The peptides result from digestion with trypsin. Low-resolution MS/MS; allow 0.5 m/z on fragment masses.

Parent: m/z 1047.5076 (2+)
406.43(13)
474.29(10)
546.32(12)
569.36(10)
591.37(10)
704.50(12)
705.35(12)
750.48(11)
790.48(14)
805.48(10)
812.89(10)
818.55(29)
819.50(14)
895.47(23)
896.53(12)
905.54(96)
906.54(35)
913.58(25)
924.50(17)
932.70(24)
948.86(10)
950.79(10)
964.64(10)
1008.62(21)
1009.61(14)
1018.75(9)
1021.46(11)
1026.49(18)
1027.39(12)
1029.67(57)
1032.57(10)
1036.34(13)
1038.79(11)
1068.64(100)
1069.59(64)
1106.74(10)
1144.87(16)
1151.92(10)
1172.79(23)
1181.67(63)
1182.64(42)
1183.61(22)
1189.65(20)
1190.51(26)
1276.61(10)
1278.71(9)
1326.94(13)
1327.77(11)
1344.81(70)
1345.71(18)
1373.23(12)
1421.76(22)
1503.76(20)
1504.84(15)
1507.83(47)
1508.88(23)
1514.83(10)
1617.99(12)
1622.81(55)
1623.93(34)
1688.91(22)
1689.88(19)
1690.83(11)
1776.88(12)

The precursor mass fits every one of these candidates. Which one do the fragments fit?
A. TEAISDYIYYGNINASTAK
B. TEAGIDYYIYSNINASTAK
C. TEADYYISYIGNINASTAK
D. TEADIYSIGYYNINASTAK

Answer: B
b and y ions that find a matching peak: 11 for A, 20 for B, 13 for C and 12 for D.

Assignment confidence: confident
Peak annotations: 406.43 y4+ | 569.36 b6-H2O+ | 591.37 y6+ | 704.50 y7+ | 750.48 b7+ | 818.55 y8+ | 819.50 y8+ 13C | 895.47 b8-H2O+ | 896.53 b8-H2O+ 13C | 905.54 y9+ | 906.54 y9+ 13C | 913.58 b8+ | 932.70 y17++ | 1008.62 b9-H2O+ | 1009.61 b9-H2O+ 13C | 1026.49 b9+ | 1027.39 b9+ 13C | 1038.79 p-H2O++ | 1068.64 y10+ | 1069.59 y10+ 13C | 1181.67 y11+ | 1182.64 y11+ 13C | 1189.65 b10+ | 1276.61 b11+ | 1344.81 y12+ | 1345.71 y12+ 13C | 1503.76 b13+ | 1504.84 b13+ 13C | 1507.83 y13+ | 1508.88 y13+ 13C | 1617.99 b14+ | 1622.81 y14+ | 1623.93 y14+ 13C | 1688.91 b15+ | 1689.88 b15+ 13C